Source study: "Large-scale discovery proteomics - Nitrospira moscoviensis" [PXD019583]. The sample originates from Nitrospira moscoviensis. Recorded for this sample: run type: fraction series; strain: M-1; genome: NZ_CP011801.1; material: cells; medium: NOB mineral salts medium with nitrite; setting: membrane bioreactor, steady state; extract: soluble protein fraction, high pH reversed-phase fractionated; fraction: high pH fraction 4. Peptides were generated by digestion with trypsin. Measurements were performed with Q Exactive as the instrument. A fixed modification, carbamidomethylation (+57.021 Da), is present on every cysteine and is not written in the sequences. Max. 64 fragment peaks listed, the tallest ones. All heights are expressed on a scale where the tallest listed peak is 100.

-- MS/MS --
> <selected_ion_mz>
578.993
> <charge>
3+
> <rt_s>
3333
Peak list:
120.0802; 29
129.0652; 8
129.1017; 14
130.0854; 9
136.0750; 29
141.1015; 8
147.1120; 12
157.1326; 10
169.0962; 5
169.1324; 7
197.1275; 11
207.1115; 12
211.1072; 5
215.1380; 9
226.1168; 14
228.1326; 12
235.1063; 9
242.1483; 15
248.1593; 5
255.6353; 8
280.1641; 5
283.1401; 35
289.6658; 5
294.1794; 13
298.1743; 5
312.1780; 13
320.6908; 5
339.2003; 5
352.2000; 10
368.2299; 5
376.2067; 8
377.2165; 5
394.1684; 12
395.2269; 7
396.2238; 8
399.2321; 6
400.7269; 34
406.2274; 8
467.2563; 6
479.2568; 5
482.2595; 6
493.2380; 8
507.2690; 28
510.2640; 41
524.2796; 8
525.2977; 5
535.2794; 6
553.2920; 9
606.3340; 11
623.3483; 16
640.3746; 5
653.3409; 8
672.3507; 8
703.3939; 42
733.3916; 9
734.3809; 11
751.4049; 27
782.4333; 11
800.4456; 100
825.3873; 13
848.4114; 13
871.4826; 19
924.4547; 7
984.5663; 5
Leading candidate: VQGPQIQIAPPVTSATK
ID confidence: firm
Molecular formula: C77H131N21O24
Calculated mass: 1733.9676 Da
Cleavages seen: 11 of 16
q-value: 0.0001
Source protein: Uncharacterized protein (NITMOv2_0568, A0A0K2G824)
Species: Nitrospira moscoviensis
Neutral mass: 1733.957 Da
Ion assignments: 129.1017 (y1-H2O+); 130.0854 (y1-NH3+); 141.1015 (int AP-CO); 147.1120 (y1+); 169.0962 (int AP); 169.1324 (int PV-CO); 197.1275 (int PV); 211.1072 (b2-NH3+); 226.1168 (int PQ); 228.1326 (b2+); 242.1483 (int QI); 248.1593 (y2+); 280.1641 (int PVT-H2O); 283.1401 (int QGP); 294.1794 (int PPV); 298.1743 (int PVT); 339.2003 (int PQI); 352.2000 (y7++); 395.2269 (int PPVT); 396.2238 (int GPQI); 400.7269 (y8++); 406.2274 (y4+); 467.2563 (int PQIQ); 482.2595 (int PPVTS); 493.2380 (b5-NH3+); 507.2690 (y5+); 510.2640 (b5+); 553.2920 (int PPVTSA); 623.3483 (b6+); 703.3939 (y7+); 733.3916 (b7-H2O+); 734.3809 (b7-NH3+); 751.4049 (b7+); 782.4333 (y8-H2O+); 800.4456 (y8+); 871.4826 (y9+); 984.5663 (y10+)